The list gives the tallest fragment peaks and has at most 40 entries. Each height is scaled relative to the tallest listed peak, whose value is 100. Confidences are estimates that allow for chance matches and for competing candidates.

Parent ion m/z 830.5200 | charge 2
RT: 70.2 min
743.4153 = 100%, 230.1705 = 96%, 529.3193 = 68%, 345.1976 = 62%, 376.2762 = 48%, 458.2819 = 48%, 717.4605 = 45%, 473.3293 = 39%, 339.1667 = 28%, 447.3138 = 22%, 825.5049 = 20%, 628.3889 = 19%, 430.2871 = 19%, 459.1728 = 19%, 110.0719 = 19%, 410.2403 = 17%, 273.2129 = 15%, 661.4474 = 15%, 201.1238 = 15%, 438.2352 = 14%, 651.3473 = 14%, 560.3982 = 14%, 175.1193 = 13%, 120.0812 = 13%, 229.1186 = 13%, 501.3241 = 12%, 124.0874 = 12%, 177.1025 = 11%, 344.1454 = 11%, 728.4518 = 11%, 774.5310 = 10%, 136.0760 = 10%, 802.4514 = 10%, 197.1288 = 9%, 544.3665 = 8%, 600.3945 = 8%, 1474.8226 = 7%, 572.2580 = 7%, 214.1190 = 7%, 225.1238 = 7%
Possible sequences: {"(tmt)-VEVADSK(tmt)PK(tmt)": "probable, 95%"}
Chemical formula: C66[13C]12H133N14[15N]3O21
Precursor mass error: +4.8 ppm
Neutral mass: 1659.025 Da
Fragment matches: 743.4153 = b5+, 230.1705 = tag ion, 376.2762 = y1+, 458.2819 = b2+, 473.3293 = y2+, 628.3889 = b4+, 430.2871 = a2+, 600.3945 = a4+

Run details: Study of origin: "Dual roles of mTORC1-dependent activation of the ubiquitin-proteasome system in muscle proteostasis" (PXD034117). The sample under study is from Mus musculus. Sample details: material: skeletal muscle. Cleavage enzyme: trypsin. Acquisition instrument: Q Exactive HF.